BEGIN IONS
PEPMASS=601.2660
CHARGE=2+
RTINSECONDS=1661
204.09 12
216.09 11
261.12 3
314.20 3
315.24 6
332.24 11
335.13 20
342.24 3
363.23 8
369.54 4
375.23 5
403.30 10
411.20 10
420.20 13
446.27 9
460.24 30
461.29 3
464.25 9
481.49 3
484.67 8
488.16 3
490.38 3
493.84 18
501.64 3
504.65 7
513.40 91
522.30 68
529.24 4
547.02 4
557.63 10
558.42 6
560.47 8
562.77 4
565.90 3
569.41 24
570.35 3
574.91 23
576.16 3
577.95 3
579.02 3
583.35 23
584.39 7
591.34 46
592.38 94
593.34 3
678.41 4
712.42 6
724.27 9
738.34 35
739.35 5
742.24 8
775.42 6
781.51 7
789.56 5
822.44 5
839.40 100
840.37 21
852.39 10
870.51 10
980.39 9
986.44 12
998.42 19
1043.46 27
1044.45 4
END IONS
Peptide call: ASGYTMMGAQGK, good, 90%
Precursor mass error: -7.7 ppm | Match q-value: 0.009 | Observed mass: 1200.517 Da
Fragment matches: y2 204.09; y3 332.24; y4 403.30; y5 460.24; y6 591.34; y9 986.44; y9++ 493.84; y10 1043.46; y10++ 522.30; y11++ 565.90; b3 216.09; b7 742.24; b10 998.42; y3-H2O 314.20; y3-NH3 315.24; y10-H2O++ 513.40; b7-H2O 724.27; b9-H2O 852.39; b10-H2O 980.39; precursor-H2O++ 592.38; y5 iso1 461.29; y10 iso1 1044.45

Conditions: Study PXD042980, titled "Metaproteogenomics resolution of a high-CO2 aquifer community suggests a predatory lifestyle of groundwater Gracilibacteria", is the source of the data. Recorded for this sample: organism: groundwater microbial community; material: filtered groundwater biomass; setting: high-CO2 cold-water geyser groundwater; extract: SDS protein extract, in-gel tryptic digest. Protease for the digest: trypsin. Precursors were fragmented using CID; instrument: LTQ Orbitrap Elite. The fragment scans are low resolution (about ±0.5 m/z).